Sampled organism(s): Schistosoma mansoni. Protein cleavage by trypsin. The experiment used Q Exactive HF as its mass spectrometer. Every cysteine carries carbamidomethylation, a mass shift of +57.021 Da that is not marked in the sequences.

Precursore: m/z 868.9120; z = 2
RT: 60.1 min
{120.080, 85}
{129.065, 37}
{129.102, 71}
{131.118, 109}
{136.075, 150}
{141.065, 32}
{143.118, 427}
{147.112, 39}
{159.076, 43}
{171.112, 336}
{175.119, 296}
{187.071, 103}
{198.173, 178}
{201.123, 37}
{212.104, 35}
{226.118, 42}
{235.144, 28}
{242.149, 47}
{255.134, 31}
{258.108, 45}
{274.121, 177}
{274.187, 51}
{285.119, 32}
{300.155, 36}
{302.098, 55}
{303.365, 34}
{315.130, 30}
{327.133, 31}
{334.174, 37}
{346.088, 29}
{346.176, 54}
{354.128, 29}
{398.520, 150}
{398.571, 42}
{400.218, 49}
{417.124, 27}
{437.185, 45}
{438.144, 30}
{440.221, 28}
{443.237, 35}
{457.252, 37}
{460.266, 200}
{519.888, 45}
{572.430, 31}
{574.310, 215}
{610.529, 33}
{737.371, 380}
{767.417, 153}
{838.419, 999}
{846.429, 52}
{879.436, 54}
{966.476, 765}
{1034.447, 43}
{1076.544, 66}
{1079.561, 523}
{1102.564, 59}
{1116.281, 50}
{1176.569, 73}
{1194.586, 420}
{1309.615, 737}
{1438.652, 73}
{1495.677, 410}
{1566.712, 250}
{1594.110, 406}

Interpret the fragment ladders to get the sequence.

Neutral precursor mass: 1735.809 Da, from m/z 868.9120 at charge 2+.

Start at 19.018 (water plus a proton) and follow the y series from the C-terminus:
y1 175.119: +156.101 = R
y2 274.187: +99.068 = V
y3 460.266: +186.079 = W
y4 574.310: +114.044 = N
y5 737.371: +163.061 = Y
y6 838.419: +101.048 = T
y7 966.476: +128.057 = Q
y8 1079.561: +113.085 = L/I
y9 1194.586: +115.025 = D
y10 1309.615: +115.029 = D
y11 1438.652: +129.037 = E
y12 1495.677: +57.025 = G
y13 1566.712: +71.035 = A
From the last y ion to the whole peptide (MH+): 170.10 = possibly A + V, or G + L/I (order not shown)

b series, reading in from the N-terminus, initial value a proton (1.007):
b2 171.112: +170.105 = possibly A + V, or G + L/I (order not shown)
b3 242.149: +71.037 = A

Partial sequence: [170.105 Da]AGEDDLQTYNWVR. I and L are not distinguished.

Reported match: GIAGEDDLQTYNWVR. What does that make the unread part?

170.105 = GI (calculated 170.106)
Peptide mass: 1735.817 Da (calculated).

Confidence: 0.99
Matched peaks:
175.119  y1+
274.187  y2+
460.266  y3+
574.310  y4+
737.371  y5+
838.419  y6+
966.476  y7+
1079.561  y8+
1194.586  y9+
1309.615  y10+
1438.652  y11+
1495.677  y12+
1566.712  y13+
171.112  b2+
242.149  b3+
443.237  y3-NH3+
1176.569  y9-H2O+
143.118  a2+
129.065  int(AG)
159.076  int(GE-CO)
187.071  int(GE)
258.108  int(AGE)
302.098  int(GED)
417.124  int(GEDD)
136.075  imm(Y)